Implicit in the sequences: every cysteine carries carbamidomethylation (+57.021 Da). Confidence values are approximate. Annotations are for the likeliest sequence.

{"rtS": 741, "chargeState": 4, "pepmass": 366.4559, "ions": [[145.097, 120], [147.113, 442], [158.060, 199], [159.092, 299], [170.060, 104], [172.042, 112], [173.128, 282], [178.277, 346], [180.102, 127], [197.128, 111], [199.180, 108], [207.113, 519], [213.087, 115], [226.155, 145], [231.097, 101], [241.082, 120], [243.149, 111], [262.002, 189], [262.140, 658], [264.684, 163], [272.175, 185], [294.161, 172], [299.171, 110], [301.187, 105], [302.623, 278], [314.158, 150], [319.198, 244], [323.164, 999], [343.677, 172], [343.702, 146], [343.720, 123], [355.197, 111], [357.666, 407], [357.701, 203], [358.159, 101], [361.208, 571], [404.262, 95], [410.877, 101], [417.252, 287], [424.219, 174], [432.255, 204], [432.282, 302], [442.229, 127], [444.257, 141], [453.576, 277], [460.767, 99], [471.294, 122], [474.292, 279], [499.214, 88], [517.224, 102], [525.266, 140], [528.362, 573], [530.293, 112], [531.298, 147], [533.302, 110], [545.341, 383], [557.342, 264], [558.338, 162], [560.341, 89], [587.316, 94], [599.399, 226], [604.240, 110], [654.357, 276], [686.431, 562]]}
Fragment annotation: 147.113 y1+; 226.155 b2+; 264.684 y4++; 343.720 y6++; 355.197 b3+; 417.252 y7++; 424.219 b4-H2O+; 442.229 b4+; 460.767 y8++; 525.266 b5-H2O+; 528.362 y4+; 599.399 y5+; 686.431 y6+
Match: KPESTSFSAPRKK
Match confidence: very high
Runners-up: none
Mass error: +0.4 ppm; Bonds covered: 9 of 12; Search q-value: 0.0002; From protein: HAUS augmin-like complex subunit 8 (HAUS8, Q9BT25); Protein's organism: Homo sapiens; Residues the ladder does not order: K1-P2, P10-K12

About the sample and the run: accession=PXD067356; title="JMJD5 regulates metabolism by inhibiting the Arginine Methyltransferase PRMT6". Organisms in this study: Homo sapiens and Mus musculus. Sample conditions: genotype: JMJD5 wild type. Proteolytic enzyme: trypsin. The instrument was Orbitrap Fusion Lumos, and the fragmentation method was HCD.